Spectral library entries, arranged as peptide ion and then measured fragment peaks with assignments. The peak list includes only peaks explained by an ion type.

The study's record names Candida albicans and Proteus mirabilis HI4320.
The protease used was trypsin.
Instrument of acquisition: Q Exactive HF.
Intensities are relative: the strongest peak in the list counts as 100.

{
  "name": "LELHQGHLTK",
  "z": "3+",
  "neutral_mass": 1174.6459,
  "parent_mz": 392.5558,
  "peak_list": {"129.102": [100, "y1-H2O"],"130.086": [36, "y1-NH3"],"147.113": [40, "y1"],"215.139": [61, "a2"],"230.150": [8, "y2-H2O"],"243.133": [14, "b2"],"248.161": [32, "y2"],"308.172": [11, "internal-GHL"],"323.147": [20, "internal-HQG"],"361.243": [10, "y3"],"362.182": [14, "internal-ELH-H2O"],"379.207": [8, "internal-LHQ"],"380.191": [12, "internal-ELH"],"436.231": [7, "internal-LHQG"],"460.206": [15, "internal-HQGH"],"555.322": [17, "y5"],"665.372": [6, "y6-H2O"],"666.362": [11, "y6-NH3"],"683.385": [9, "y6"],"820.446": [6, "y7"]}
}
Confidence in the match: firm, 99%

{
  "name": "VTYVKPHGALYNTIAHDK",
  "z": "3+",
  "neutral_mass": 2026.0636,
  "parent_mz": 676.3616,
  "peak_list": {"129.103": [93, "y1-H2O"],"130.086": [18, "y1-NH3"],"136.076": [100, "immonium Y"],"147.112": [20, "y1"],"173.128": [62, "a2"],"183.112": [15, "b2-H2O"],"201.123": [29, "b2"],"262.140": [24, "y2"],"346.176": [20, "b3-H2O"],"364.184": [10, "b3"],"399.198": [38, "y3"],"470.234": [32, "y4"],"583.321": [13, "y5"],"684.366": [12, "y6"],"798.410": [10, "y7"],"961.467": [14, "y8"],"1202.612": [15, "y11"]}
}
Confidence in the match: firm, 99%

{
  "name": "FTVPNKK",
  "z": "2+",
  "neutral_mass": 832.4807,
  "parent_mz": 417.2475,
  "peak_list": {"120.081": [100, "immonium F"],"129.102": [27, "y1-H2O"],"130.086": [5, "y1-NH3"],"147.113": [9, "y1"],"169.133": [4, "internal-VP-CO"],"173.128": [22, "internal-TV-CO"],"183.113": [3, "internal-TV-H2O"],"184.108": [4, "internal-PN-CO"],"197.129": [3, "internal-VP"],"201.124": [4, "internal-TV"],"212.102": [17, "internal-PN"],"221.128": [24, "a2"],"231.113": [27, "b2-H2O"],"243.145": [8, "internal-NK"],"249.123": [11, "b2"],"257.197": [4, "y2-H2O"],"275.207": [14, "y2"],"330.184": [2, "b3-H2O"],"340.198": [18, "internal-PNK"],"371.239": [2, "y3-H2O"],"372.224": [4, "y3-NH3"],"389.249": [7, "y3"],"439.268": [2, "internal-VPNK"],"468.294": [4, "y4-H2O"],"469.277": [8, "y4-NH3"],"486.303": [52, "y4"],"585.370": [12, "y5"],"686.422": [6, "y6"]}
}
Confidence in the match: firm, 99%

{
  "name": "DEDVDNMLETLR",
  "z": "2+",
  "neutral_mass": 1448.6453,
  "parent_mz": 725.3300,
  "peak_list": {"158.093": [13, "y1-NH3"],"175.118": [52, "y1"],"217.083": [94, "a2"],"245.077": [96, "b2"],"288.200": [16, "y2"],"342.094": [14, "b3-H2O"],"360.104": [100, "b3"],"389.250": [40, "y3"],"518.291": [37, "y4"],"631.370": [53, "y5"],"762.416": [33, "y6"],"876.454": [47, "y7"],"991.487": [70, "y8"],"1090.548": [19, "y9"],"1205.574": [21, "y10"]}
}
Confidence in the match: firm, 99%

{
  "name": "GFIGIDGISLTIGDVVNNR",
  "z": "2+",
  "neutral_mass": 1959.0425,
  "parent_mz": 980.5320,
  "peak_list": {"120.081": [100, "immonium F"],"143.118": [25, "internal-IG-CO"],"171.113": [25, "internal-IG"],"175.119": [31, "y1"],"177.102": [40, "a2"],"205.097": [30, "b2"],"229.117": [9, "internal-ID"],"233.165": [43, "internal-FI-CO"],"258.145": [9, "internal-GIS"],"261.159": [31, "internal-FI"],"286.139": [22, "internal-GID"],"289.161": [15, "y2"],"300.167": [8, "b3-H2O"],"318.181": [24, "b3"],"343.160": [24, "internal-GIDG"],"347.208": [37, "a4"],"375.203": [59, "b4"],"386.177": [17, "y3-NH3"],"387.190": [11, "internal-TIGD"],"399.227": [18, "internal-IGID"],"403.204": [22, "y3"],"460.291": [15, "a5"],"488.286": [8, "b5"],"502.271": [24, "y4"],"601.343": [97, "y5"],"642.326": [13, "b7-H2O"],"716.365": [18, "y6"],"773.389": [68, "y7"],"886.475": [34, "y8"],"970.493": [7, "y9-NH3"],"987.525": [53, "y9"],"1100.605": [25, "y10"],"1187.637": [98, "y11"],"1300.714": [8, "y12"],"1357.739": [46, "y13"],"1472.770": [40, "y14"],"1642.862": [14, "y16"]}
}
Confidence in the match: firm, 99%